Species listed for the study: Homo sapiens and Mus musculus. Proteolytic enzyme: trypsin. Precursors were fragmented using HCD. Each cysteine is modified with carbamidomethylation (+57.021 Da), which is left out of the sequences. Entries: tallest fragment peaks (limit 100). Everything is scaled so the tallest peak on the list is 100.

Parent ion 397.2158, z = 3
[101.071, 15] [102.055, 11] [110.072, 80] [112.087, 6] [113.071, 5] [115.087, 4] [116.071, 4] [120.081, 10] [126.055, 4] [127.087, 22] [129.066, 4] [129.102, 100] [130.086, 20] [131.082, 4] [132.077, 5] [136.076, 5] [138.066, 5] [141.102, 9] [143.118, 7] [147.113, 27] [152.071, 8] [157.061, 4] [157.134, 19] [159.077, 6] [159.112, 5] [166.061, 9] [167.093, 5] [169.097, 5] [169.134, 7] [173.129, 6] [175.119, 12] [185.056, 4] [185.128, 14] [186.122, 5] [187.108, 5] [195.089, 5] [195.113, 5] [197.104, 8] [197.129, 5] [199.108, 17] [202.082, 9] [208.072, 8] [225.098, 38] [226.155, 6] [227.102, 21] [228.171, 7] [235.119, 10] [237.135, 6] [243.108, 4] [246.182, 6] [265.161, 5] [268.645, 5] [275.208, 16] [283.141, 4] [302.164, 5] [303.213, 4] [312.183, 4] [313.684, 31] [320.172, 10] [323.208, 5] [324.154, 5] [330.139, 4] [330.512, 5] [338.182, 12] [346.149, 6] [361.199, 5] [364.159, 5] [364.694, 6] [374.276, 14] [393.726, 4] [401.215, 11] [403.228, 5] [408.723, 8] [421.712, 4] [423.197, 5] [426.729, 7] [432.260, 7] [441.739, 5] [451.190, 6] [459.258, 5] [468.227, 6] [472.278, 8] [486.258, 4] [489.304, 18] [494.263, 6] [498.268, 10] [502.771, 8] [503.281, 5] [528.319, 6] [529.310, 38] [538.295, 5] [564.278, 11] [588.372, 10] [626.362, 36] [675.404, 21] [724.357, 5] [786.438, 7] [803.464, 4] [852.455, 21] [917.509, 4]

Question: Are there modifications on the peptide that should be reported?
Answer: No.

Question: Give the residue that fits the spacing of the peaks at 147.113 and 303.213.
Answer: A gap of 156.100 fits arginine (R), residue mass 156.101.

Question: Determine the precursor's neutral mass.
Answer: 1188.626 Da, i.e. (m/z − 1.00728) × 3.

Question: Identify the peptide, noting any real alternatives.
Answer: LSHPEPPERK [high, 99%]

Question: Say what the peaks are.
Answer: 102.055 -> immonium E, 110.072 -> immonium H, 112.087 -> immonium R-NH3, 129.102 -> y1-H2O, 130.086 -> y1-NH3, 147.113 -> y1, 173.129 -> a2, 265.161 -> y4²⁺, 303.213 -> y2, 313.684 -> y5²⁺, 320.172 -> b3-H2O, 324.154 -> internal-PEP, 330.512 -> y8³⁺, 338.182 -> b3, 346.149 -> internal-HPE-H2O, 364.159 -> internal-HPE, 426.729 -> y7²⁺, 432.260 -> y3, 486.258 -> y8-H2O²⁺, 529.310 -> y4, 564.278 -> b5, 626.362 -> y5, 852.455 -> y7
Probably mixed in: IASNQSVDVKK/3 at m/z 396.89, with 185.128 -> b2, 275.208 -> y2, 374.276 -> y3, 489.304 -> y4, 588.372 -> y5, 675.404 -> y6, 803.464 -> y7, 917.509 -> y8